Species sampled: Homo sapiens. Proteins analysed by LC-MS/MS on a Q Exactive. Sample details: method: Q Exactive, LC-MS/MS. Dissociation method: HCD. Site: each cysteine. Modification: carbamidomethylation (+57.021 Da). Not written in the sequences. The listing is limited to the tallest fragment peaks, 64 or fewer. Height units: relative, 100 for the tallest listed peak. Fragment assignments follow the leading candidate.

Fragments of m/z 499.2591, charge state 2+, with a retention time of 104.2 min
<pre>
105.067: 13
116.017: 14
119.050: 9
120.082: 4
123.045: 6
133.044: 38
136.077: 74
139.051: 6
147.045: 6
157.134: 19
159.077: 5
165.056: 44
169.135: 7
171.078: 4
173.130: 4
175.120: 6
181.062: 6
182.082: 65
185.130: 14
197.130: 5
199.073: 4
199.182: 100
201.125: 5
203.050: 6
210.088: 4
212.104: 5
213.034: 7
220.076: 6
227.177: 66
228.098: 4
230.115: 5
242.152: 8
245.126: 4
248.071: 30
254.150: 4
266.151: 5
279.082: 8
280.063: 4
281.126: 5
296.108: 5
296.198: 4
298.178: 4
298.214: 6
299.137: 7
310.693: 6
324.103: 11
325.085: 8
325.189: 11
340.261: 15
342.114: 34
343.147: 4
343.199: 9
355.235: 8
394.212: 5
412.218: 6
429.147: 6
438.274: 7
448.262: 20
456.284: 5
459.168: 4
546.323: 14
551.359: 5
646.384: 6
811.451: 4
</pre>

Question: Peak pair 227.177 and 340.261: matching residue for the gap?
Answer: The separation is 113.084, consistent with leucine or isoleucine (L/I) at residue mass 113.084.

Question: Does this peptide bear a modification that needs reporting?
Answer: None to report.

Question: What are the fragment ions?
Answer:
182.08,y1
342.11,y2
429.15,y3
227.18,b2
340.26,b3
324.10,y2-H2O
551.36,b6-H2O
199.18,a2
157.13,int IA-CO
159.08,int GT
185.13,int IA
212.10,int AGT-H2O
220.08,int SC-CO
230.12,int AGT
242.15,int IAG
248.07,int SC
298.21,int IIA
343.20,int IAGT
355.24,int IIAG
133.04,Imm-C(cam)
136.08,Imm-Y

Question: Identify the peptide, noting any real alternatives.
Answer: LIIAGTSCY, 98%